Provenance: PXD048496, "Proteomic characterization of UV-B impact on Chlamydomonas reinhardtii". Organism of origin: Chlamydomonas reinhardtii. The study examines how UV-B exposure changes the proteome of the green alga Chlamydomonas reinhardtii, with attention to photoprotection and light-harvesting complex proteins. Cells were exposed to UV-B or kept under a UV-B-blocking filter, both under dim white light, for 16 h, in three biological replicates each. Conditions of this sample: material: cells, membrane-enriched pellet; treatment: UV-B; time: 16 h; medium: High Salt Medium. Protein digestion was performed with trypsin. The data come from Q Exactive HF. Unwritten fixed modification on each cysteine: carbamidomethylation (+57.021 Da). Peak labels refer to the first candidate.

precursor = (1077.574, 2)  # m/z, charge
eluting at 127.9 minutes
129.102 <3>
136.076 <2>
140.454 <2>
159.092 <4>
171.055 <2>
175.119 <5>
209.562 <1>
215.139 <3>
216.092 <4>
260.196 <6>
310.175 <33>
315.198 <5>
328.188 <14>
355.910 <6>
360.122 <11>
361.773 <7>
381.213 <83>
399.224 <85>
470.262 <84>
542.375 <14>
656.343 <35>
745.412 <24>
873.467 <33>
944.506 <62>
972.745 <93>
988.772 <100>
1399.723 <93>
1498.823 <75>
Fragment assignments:
260.196 y2
745.412 y6
873.467 y7
944.506 y8
1498.823 y13
328.188 b3
399.224 b4
470.262 b5
656.343 b6
129.102 y1-H2O
310.175 b3-H2O
381.213 b4-H2O
159.092 Imm-W
Peptide matches:
* (fo)-VVTAAWVNDLLAQELDQLK 90%
Calculated mass: 2153.1368 Da; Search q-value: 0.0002; Protein: Malate synthase (MS1, Q6X898); Residues: 479-497; Species: Chlamydomonas reinhardtii; Observed mass: 2153.133 Da; Residues whose order the peaks leave open: V1-T3, V7-L11, E14-Q17, L18-K19